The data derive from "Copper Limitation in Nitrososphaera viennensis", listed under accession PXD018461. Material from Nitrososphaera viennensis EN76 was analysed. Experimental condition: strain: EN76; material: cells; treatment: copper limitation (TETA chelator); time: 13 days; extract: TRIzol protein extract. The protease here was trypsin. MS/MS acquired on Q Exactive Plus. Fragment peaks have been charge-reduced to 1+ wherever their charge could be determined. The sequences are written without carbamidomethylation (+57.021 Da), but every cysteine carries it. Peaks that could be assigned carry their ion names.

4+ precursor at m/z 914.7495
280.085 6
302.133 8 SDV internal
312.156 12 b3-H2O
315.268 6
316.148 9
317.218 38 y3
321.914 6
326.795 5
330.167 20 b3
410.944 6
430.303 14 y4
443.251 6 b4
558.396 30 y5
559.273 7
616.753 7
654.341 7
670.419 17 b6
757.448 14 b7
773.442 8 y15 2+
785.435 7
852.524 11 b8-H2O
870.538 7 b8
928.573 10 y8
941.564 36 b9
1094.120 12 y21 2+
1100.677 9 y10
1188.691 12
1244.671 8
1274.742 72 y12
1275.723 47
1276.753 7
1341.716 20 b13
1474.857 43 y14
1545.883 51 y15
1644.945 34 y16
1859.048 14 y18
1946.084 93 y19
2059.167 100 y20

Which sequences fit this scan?
ITDLKVSLANNGDQQLSDVVASISSTAEQIKILGK
Assignment confidence: very strong, 99%

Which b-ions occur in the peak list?
b3, b4, b6, b7, b8, b9 and b13.

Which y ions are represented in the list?
y3, y4, y5, y8, y10, y12, y14, y15, y16, y18, y19, y20 and y21.

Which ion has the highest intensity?
Peak m/z 2059.167 -> y20: the last 20 residues (LSDVVASISSTAEQIKILGK), charge 1+.